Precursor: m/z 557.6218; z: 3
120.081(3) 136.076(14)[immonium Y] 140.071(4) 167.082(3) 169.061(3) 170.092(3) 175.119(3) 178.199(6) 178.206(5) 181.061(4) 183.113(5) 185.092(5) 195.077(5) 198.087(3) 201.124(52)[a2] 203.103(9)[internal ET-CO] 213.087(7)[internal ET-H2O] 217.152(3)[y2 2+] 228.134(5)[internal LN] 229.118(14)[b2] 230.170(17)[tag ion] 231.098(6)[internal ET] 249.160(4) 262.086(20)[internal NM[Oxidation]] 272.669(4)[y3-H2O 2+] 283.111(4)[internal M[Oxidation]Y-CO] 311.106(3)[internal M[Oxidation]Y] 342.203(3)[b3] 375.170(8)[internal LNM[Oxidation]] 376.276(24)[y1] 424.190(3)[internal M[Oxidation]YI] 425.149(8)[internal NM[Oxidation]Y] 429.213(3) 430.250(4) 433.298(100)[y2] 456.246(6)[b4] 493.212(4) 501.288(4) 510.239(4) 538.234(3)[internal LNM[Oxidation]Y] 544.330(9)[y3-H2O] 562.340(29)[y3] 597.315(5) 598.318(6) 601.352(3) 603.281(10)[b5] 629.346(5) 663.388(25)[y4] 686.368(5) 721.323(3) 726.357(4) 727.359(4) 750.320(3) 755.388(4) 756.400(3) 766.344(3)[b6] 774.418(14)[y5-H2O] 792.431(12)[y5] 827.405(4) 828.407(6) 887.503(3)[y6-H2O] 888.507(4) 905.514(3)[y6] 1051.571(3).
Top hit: DLLNM[Oxidation]YIETEGK[TMT6plex]
How sure: very strong
Alternative assignments: none in contention
Modified residues: oxidation on M5 and a TMT 6/10/11-plex tag on K12
Calculated mass: 1669.8436 Da
Cleavages seen: 10 of 11
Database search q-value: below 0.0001
Source protein: Heat shock protein 105 kDa (Hsph1, Q61699)
Measured neutral mass: 1669.844 Da
Stretches of unproven order: D1-L2

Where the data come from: Sample from Mus musculus. Sample conditions: run type: fraction series; material: liver; genotype: Hlcs floxed; time: 24 h fasted; tmt mix: eGFP-injected control and iCre-injected Hlcs liver knockout; fraction: 20. Digestion: trypsin. Acquired on Orbitrap Fusion Lumos with HCD.